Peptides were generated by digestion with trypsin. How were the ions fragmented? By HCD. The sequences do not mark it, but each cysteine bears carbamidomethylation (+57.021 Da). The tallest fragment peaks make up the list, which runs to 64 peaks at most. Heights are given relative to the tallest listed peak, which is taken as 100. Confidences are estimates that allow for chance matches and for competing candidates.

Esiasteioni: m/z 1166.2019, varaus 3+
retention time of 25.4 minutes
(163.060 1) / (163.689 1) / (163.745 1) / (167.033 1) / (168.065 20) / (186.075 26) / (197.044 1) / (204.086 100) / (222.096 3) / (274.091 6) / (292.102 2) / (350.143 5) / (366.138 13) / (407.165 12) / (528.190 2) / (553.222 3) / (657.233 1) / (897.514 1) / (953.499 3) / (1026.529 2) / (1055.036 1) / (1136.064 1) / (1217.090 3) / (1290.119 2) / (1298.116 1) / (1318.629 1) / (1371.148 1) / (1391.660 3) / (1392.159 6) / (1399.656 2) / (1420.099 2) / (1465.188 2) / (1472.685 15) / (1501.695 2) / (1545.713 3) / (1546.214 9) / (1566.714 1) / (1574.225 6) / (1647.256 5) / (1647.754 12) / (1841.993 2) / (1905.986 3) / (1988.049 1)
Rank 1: no reliable match